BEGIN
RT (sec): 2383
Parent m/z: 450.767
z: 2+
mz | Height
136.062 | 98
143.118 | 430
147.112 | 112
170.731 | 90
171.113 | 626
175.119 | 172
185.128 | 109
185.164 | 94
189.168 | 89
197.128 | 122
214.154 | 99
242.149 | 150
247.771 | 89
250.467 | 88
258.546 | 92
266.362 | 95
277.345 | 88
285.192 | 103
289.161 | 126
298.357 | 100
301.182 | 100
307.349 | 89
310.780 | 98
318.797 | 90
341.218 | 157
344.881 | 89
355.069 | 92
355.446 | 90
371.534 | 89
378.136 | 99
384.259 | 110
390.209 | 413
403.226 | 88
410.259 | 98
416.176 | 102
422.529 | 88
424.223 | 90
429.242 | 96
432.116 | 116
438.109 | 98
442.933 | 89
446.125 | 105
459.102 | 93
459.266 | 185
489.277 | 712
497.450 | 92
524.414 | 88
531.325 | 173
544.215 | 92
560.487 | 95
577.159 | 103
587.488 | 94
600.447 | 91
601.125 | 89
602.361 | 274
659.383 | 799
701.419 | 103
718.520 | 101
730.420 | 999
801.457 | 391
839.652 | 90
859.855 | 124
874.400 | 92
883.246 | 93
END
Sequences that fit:
1. VAAGLVTGGR | very high
Explained intensity: 51%; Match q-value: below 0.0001; Protein: Uncharacterized protein (CHLRE_02g118650v5, A0A2K3E3H8); Protein positions: 687-696; Species: Chlamydomonas reinhardtii; Precursor neutral mass: 899.519 Da; Residues the ladder does not order: none
Ions assigned:
m/z 730.420: y8
m/z 659.383: y7
m/z 489.277: y5
m/z 171.113: b2
m/z 143.118: a2
m/z 390.209: y4
m/z 801.457: y9
m/z 602.361: y6
m/z 175.119: y1
m/z 341.218: internal AGLV
m/z 242.149: b3
m/z 289.161: y3
m/z 214.154: a3

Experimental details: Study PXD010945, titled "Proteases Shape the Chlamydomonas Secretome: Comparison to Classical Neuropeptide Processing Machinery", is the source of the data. Taxon: Chlamydomonas reinhardtii. Experimental condition: material: soluble secretome of mating gametes; extract: SDS-PAGE gel slice, tryptic digest. The enzyme used for digestion was trypsin. Run on Orbitrap Fusion.